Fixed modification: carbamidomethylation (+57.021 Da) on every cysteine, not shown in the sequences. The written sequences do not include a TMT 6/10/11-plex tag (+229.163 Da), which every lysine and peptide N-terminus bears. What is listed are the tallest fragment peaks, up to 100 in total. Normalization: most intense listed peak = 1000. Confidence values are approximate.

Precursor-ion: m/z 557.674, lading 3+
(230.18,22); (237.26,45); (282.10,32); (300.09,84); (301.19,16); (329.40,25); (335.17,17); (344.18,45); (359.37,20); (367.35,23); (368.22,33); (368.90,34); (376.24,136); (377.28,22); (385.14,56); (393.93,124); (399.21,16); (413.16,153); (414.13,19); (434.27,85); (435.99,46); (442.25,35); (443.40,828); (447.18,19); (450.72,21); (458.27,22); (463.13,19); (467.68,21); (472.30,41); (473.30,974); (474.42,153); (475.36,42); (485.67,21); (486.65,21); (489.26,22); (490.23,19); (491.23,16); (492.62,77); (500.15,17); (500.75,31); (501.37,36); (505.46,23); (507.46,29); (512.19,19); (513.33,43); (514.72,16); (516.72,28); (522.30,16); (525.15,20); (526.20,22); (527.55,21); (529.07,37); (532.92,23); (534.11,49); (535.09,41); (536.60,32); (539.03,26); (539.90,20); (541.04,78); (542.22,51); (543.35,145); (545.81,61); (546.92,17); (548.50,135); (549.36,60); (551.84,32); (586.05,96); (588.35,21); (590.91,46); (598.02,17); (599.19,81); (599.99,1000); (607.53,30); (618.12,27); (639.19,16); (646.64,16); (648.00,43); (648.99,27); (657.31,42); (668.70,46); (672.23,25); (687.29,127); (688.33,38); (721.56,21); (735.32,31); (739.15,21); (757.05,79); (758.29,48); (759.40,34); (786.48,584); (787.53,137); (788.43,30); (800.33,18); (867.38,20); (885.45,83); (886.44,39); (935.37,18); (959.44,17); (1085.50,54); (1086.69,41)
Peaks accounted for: {"376.24": "y1", "473.30": "y2", "885.45": "y6", "443.40": "y6^2", "599.19": "y9^2", "588.35": "b4", "687.29": "b5", "786.48": "b6", "393.93": "b6^2", "442.25": "b7^2", "1085.50": "b9", "543.35": "b9^2", "599.99": "b10^2", "434.27": "y6-H2O^2", "377.28": "y1+i", "474.42": "y2+i", "688.33": "b5+i", "787.53": "b6+i", "886.44": "y6+i", "1086.69": "b9+i"}
Call: SASLVVPSDIPK
Estimated probability: 99%
Chemical formula: C70[13C]8H133N15[15N]2O22
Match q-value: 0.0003
Organism: Homo sapiens
Neutral mass: 1670.000 Da
Residues whose order the peaks leave open: S1-S3, S8-D9

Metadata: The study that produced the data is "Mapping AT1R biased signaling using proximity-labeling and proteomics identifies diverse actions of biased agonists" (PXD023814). Source organism: Homo sapiens. Doxycycline-induced AT1R-APEX cells, biotin-phenol/H2O2 labeling, TCA precipitation, streptavidin enrichment, LysC/trypsin on-bead digestion, SL-TMT labeling and pooling, Sep-Pak C18; Orbitrap Fusion / Fusion Lumos LC-MS/MS. Sample details: material: cells (streptavidin-enriched proximity-labeled proteins); genotype: doxycycline-inducible AT1R-APEX overexpression; extract: biotin-streptavidin enrichment; method: TMT multiplexed labeling, Orbitrap. The sample was digested using trypsin. For these spectra the fragmentation method was CID. Fragment masses are of low resolution, good to about 0.5 m/z.